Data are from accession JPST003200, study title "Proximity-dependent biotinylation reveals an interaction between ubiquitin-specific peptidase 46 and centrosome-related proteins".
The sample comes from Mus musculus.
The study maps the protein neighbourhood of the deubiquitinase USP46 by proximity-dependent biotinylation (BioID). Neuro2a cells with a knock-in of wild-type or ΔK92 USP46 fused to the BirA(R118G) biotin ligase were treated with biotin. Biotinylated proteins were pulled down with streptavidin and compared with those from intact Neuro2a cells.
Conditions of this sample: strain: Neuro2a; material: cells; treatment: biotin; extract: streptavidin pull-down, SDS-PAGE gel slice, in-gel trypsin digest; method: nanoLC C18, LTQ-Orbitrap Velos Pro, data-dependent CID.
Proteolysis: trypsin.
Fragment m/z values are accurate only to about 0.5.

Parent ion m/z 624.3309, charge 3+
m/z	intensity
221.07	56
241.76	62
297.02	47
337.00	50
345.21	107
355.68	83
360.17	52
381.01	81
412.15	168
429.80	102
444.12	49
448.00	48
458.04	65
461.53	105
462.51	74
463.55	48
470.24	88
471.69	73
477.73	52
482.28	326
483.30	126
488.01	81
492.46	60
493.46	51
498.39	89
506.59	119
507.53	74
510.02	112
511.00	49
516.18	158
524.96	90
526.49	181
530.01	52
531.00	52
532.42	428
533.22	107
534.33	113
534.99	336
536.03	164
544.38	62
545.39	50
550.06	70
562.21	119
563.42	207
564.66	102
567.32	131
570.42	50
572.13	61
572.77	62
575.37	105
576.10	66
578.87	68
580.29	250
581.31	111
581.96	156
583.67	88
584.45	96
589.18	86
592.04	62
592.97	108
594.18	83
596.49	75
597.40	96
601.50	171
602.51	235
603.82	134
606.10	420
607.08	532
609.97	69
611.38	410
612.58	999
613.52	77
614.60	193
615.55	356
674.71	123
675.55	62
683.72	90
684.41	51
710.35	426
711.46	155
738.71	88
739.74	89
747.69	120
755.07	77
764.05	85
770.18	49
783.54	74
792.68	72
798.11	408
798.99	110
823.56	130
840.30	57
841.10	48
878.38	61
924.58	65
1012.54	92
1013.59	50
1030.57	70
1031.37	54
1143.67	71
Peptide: EFTQQNKATLVEHGIR (confidence 0.99)
Elemental formula: C81H131N25O26
Calculated mass: 1869.9697 Da
Precursor error: +0.6 ppm
Matched intensity: 26%
Backbone bonds with an ion: 11 of 15
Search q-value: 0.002
Protein match: Acetyl-CoA carboxylase 1 (Acaca, Q5SWU9)
Location: 1309-1324
Species: Mus musculus
Order not fixed by the main ion series: E1-F2, Q5-N6, G14-R16
Peak annotations:
* 345.21 = y3
* 482.28 = y4
* 611.38 = y5
* 710.35 = y6
* 355.68 = y6 2+
* 823.56 = y7
* 924.58 = y8
* 498.39 = y9 2+
* 562.21 = y10 2+
* 683.72 = y12 2+
* 747.69 = y13 2+
* 798.11 = y14 2+
* 532.42 = y14 3+
* 524.96 = b9 2+
* 764.05 = b13 2+
* 360.17 = b3-H2O
* 483.30 = y4 isotope
* 711.46 = y6 isotope